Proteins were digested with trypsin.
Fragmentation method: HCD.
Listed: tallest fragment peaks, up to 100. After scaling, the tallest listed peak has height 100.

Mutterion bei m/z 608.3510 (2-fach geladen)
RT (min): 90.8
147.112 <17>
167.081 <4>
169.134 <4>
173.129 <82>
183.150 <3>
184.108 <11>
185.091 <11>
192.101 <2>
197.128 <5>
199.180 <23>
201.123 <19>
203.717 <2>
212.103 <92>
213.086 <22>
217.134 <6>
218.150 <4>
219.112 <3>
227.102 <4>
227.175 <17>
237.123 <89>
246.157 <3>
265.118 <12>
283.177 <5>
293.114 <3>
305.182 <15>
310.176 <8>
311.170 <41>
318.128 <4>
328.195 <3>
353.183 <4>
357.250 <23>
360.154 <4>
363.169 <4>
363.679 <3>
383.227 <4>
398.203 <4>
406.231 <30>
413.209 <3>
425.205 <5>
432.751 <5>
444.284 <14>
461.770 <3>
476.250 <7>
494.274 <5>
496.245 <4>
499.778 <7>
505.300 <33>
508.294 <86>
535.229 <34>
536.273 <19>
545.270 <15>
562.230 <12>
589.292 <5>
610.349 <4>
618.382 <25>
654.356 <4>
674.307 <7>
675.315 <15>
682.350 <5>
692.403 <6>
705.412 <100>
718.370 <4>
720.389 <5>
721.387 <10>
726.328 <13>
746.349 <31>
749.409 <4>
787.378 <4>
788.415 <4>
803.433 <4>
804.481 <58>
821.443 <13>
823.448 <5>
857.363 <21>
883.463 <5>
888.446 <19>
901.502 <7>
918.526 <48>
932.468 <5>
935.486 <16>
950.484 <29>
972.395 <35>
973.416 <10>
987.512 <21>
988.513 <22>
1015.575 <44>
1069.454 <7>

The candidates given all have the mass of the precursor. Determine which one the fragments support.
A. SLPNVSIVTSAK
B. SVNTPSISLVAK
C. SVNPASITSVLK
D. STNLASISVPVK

A fits best. Matched b and y ions: 12 for A, 2 for B, 2 for C and 1 for D.

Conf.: 0.99
Interpreted peaks: y1 at 147.112; y2 at 218.150; y3 at 305.182; y4 at 406.231; y5 at 505.300; y6 at 618.382; y7 at 705.412; y8 at 804.481; y9 at 918.526; y10 at 1015.575; y10++ at 508.294; b2 at 201.123; y9-NH3 at 901.502; y10-NH3++ at 499.778; a2 at 173.129; internal PNV at 311.170; internal PNVS at 398.203